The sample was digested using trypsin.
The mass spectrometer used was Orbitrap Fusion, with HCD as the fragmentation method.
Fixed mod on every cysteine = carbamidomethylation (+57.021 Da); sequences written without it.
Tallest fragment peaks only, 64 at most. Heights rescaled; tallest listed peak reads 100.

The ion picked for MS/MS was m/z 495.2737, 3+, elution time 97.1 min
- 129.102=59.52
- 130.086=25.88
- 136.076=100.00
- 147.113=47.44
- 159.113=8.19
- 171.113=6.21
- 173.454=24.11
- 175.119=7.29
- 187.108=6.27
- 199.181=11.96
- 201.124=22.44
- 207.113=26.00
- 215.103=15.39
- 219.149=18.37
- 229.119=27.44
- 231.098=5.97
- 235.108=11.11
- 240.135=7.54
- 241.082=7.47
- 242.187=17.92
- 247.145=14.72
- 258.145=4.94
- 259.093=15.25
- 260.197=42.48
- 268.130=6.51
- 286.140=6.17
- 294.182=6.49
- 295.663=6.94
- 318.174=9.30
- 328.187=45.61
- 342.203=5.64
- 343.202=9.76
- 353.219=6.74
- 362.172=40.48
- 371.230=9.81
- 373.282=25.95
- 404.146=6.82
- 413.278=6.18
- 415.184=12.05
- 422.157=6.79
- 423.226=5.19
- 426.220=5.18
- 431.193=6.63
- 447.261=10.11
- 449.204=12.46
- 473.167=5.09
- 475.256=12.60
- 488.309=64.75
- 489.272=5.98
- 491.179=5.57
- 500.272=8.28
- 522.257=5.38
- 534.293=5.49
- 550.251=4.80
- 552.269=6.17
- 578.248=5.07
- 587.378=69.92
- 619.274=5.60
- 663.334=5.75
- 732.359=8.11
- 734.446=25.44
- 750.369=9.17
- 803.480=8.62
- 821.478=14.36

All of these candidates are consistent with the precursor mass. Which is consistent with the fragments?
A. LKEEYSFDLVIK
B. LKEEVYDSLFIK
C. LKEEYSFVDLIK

Chosen: C (LKEEYSFVDLIK). Matching the b and y ions to the spectrum gives 10 for A, 5 for B and 12 for C.

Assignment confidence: 99%
Explained peaks: 136.08: Y immonium | 587.38: y5 | 488.31: y4 | 129.10: y1-H2O | 147.11: y1 | 328.19: internal-VDL | 260.20: y2 | 362.17: internal-FVD | 229.12: internal-DL | 207.11: internal-SF-CO | 373.28: y3 | 130.09: y1-NH3 | 734.45: y6 | 201.12: internal-DL-CO | 219.15: internal-FV-CO | 242.19: b2 | 215.10: internal-VD | 259.09: internal-EE | 247.15: internal-FV | 821.48: y7 | 475.26: internal-FVDL | 449.20: internal-SFVD | 235.11: internal-SF | 371.23: b3 | 750.37: b6 | 500.27: b4 | 732.36: b6-H2O | 240.14: internal-KE-H2O | 241.08: internal-EE-H2O | 404.15: internal-EEY-H2O | 422.16: internal-EEY | 353.22: b3-H2O | 187.11: internal-VD-CO | 489.27: precursor-H2O^3+ | 231.10: internal-EE-CO | 663.33: b5 | 342.20: internal-DLI | 258.15: internal-KE | 550.25: internal-KEEY